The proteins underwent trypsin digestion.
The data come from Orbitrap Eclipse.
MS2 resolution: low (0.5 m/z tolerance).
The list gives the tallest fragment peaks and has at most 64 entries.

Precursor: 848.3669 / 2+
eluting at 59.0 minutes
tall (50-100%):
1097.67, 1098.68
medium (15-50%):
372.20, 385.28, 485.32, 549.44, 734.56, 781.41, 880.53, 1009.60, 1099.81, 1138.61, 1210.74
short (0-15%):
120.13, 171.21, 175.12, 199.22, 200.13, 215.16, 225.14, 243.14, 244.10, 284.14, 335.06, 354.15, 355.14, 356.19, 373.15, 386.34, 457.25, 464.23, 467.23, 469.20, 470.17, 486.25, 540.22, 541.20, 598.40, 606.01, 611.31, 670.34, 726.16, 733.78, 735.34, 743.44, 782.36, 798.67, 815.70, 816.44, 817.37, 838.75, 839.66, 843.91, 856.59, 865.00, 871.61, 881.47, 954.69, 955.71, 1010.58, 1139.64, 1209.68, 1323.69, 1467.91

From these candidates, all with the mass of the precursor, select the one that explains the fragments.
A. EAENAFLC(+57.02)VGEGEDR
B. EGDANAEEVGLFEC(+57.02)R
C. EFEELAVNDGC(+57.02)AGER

B
Count the b and y ions that match: 1 for A, 12 for B and 1 for C.

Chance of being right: 99%
Annotation: 120.13 -> Imm-F, 175.12 -> y1, 284.14 -> b3-H2O, 355.14 -> b4-H2O, 464.23 -> y3, 469.20 -> b5-H2O, 540.22 -> b6-H2O, 611.31 -> y4, 670.34 -> b7-NH3, 781.41 -> y6, 782.36 -> y6 isotope, 816.44 -> b8, 839.66 -> precursor-H2O²⁺, 880.53 -> y7, 881.47 -> y7 isotope, 1009.60 -> y8, 1010.58 -> y8 isotope, 1138.61 -> y9, 1139.64 -> y9 isotope, 1209.68 -> y10, 1323.69 -> y11